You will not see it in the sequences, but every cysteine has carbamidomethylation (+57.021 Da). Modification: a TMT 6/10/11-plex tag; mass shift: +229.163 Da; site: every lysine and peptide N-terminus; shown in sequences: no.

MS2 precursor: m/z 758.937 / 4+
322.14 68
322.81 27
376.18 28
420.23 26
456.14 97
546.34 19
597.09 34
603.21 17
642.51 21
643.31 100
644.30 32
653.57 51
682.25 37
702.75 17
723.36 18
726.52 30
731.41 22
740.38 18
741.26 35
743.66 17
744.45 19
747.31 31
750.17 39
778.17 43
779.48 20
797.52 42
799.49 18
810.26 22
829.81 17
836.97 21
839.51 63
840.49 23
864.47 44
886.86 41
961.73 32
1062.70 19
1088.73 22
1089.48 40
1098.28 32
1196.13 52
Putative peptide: IIPPQPMEGLGFLDALNSAPVPGIK
Estimated confidence: 90%
Mods: only the fixed ones | Monoisotopic mass: 3031.7186 Da | Share of listed intensity explained: 48% | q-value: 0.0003 | Protein match: Serine/threonine-protein phosphatase 1 regulatory subunit 10 (Ppp1r10, Q80W00) | Residues: 280-304 | Protein's organism: Mus musculus
Peaks accounted for: 376.18 = y(1), 546.34 = y(3), 643.31 = y(4), 322.14 = y(4)^2+, 839.51 = y(6), 420.23 = y(6)^2+, 864.47 = y(15)^2+, 456.14 = b(2), 778.17 = b(5), 961.73 = b(16)^2+, 1196.13 = b(21)^2+, 1088.73 = b(19)-H2O^2+, 644.30 = y(4) M+1, 840.49 = y(6) M+1

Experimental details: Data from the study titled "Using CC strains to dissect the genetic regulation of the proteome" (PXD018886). The sample was prepared from Mus musculus. Proteolytic enzyme: trypsin. The spectra come from Orbitrap Fusion Lumos, and fragmentation was by CID. Low-resolution MS/MS; allow 0.5 m/z on fragment masses.